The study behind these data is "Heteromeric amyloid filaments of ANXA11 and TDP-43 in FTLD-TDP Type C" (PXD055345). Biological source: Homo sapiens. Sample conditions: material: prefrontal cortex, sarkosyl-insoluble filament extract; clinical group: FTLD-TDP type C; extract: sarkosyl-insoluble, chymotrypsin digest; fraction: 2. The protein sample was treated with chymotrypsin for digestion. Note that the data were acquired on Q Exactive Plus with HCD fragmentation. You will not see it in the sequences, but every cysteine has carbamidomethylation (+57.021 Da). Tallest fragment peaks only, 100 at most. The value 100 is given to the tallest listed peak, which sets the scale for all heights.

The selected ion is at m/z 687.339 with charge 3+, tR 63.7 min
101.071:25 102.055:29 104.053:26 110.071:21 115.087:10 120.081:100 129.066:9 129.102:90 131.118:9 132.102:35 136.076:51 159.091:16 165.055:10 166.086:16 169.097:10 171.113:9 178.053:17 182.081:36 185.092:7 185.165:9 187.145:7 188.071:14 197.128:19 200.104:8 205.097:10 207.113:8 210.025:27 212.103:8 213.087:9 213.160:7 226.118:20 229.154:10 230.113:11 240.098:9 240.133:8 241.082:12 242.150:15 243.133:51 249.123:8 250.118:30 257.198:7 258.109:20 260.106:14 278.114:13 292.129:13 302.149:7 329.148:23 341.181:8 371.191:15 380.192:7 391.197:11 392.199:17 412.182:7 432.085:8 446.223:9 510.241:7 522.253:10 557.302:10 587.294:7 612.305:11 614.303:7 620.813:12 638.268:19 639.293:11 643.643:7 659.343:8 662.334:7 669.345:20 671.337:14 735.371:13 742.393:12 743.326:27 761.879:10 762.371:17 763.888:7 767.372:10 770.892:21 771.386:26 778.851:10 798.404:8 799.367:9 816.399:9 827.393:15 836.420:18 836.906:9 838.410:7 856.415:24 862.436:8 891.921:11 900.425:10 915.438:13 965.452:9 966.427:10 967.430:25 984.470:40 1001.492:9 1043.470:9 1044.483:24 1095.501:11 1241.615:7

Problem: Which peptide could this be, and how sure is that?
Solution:
* QRAEEEIQKQTQAMQEL (confidence 99%)

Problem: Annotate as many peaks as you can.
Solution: 132.10 = y1, 659.34 = y11^2+, 743.33 = b6, 856.42 = b7, 984.47 = b8, 620.81 = b10^2+, 671.34 = b11^2+, 735.37 = b12^2+, 770.89 = b13^2+, 836.42 = b14^2+, 900.43 = b15^2+, 243.13 = y2-H2O, 371.19 = y3-H2O, 838.41 = b7-H2O, 967.43 = b8-NH3, 612.31 = b10-NH3^2+, 662.33 = b11-H2O^2+, 761.88 = b13-H2O^2+, 762.37 = b13-NH3^2+, 827.39 = b14-H2O^2+, 891.92 = b15-NH3^2+, 101.07 = a1, 102.06 = immonium E, 104.05 = immonium M